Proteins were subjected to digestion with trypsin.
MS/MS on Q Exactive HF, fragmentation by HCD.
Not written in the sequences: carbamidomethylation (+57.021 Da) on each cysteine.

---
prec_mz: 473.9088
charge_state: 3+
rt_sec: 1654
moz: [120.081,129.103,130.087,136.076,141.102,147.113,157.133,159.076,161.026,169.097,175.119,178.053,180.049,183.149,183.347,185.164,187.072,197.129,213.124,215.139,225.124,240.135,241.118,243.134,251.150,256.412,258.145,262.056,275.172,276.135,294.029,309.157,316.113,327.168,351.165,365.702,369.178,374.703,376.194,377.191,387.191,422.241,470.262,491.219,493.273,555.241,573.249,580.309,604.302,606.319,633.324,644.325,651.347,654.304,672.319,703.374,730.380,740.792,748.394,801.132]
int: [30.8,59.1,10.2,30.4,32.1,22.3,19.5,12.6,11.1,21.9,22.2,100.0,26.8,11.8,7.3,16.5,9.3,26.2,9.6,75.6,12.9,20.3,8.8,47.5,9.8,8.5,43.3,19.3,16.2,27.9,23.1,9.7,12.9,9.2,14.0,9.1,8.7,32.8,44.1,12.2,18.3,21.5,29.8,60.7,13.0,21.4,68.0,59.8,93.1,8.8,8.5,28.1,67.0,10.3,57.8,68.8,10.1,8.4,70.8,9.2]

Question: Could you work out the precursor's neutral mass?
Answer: 1418.705 Da; that is (m/z − 1.00728) times 3.

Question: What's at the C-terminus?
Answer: Lysine (K).

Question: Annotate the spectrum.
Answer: y1 at 147.113, y2 at 275.172, y3 at 422.241, y4 at 493.273, y5 at 580.309, y6 at 651.347, y7 at 748.394, y7^2 at 374.703, b2 at 258.145, b3 at 387.191, b5 at 573.249, b6 at 672.319, y1-18 at 129.103, y1-17 at 130.087, y7-18^2 at 365.702, b2-18 at 240.135, b2-17 at 241.118, b3-18 at 369.178, b5-18 at 555.241, b6-18 at 654.304, a6 at 644.325, internal EEG at 316.113, internal PASA at 327.168, imm(F) at 120.081

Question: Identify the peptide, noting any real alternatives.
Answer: KEEGEVPASAFQK (confident, 99%)

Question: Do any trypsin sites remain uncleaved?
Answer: 1, after K1.